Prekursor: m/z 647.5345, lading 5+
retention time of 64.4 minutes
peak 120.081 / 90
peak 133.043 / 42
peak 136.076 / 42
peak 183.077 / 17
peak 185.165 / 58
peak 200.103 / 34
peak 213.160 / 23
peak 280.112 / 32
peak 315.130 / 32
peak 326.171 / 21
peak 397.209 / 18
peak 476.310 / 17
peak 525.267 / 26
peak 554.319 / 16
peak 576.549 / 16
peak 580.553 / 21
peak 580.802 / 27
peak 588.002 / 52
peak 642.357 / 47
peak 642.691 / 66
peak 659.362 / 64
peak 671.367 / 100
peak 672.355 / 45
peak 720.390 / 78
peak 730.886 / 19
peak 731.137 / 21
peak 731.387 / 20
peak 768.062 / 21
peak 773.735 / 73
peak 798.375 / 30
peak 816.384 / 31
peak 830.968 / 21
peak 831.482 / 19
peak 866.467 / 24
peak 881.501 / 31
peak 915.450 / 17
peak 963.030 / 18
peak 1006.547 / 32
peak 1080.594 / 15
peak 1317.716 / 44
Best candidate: AQDPLFGSVC[Carbamidomethyl]FSYTNGC[Carbamidomethyl]HLKPSLLLRPR [fairly confident]
PTMs: carbamidomethylation on C10 and carbamidomethylation on C17
Precursor mass error: +2.7 ppm
Bonds covered: 11 of 27
Neutral mass: 3232.636 Da
Stretches of unproven order: A1-Q2, P4-L5, F6-S8, N15-K20, P21-R28
Peak identities:
ion	m/z
imm F	120.08
imm C(cam)	133.04
imm Y	136.08
b2-NH3	183.08
b2	200.10
b3	315.13
int. DPL	326.17
y8^2+	476.31
b5	525.27
y14^3+	554.32
y15^3+	588.00
y16^3+	642.36
y16^3+ M+1	642.69
y17^3+	671.37
y18^3+	720.39
y19^3+	773.74
b8-H2O	798.38
b8	816.38
y14^2+	830.97
y15^2+	881.50
b9	915.45
y16^2+	963.03
y17^2+	1006.55

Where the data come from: Sample species: Homo sapiens. Fragmentation was done with HCD.